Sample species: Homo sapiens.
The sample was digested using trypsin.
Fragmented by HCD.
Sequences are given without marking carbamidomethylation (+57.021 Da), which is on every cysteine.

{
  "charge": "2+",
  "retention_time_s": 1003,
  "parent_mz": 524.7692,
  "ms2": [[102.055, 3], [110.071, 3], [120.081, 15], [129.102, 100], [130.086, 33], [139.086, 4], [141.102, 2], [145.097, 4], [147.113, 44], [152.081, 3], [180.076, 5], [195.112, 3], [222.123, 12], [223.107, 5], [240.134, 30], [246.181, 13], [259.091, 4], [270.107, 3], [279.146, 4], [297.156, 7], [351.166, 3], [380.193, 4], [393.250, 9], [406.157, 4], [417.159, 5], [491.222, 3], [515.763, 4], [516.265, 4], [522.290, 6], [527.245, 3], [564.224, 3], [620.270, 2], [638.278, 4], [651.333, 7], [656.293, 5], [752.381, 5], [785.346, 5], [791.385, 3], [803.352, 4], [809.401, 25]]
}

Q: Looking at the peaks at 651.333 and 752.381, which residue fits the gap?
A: Subtraction gives 101.048, which matches the residue mass of threonine (T) (101.048).

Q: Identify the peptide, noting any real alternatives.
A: (-17.03)-QKGTEEFVK 99%

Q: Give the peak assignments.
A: imm. E = 102.055 | imm. F = 120.081 | y1-H2O = 129.102 | y1-NH3 = 130.086 | y1 = 147.113 | b2-H2O = 222.123 | b2-NH3 = 223.107 | b2 = 240.134 | y2 = 246.181 | int(EE) = 259.091 | b3-H2O = 279.146 | b3 = 297.156 | b4-H2O = 380.193 | y3 = 393.250 | int(EEF) = 406.157 | int(GTEE) = 417.159 | precursor-H2O²⁺ = 515.763 | precursor-H2O²⁺ isotope = 516.265 | y4 = 522.290 | b5 = 527.245 | b6-H2O = 638.278 | y5 = 651.333 | b6 = 656.293 | y6 = 752.381 | b7-H2O = 785.346 | y7-H2O = 791.385 | b7 = 803.352 | y7 = 809.401

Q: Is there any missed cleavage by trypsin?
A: Yes, 1: after K2.

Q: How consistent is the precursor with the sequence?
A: theoretical_mz=524.7691; error=+0.2 ppm.

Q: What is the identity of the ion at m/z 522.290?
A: m/z 522.290 is assigned as y4, that is, the last 4 residues (EFVK), charge 1+.

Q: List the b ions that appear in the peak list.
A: b2, b3, b5, b6 and b7.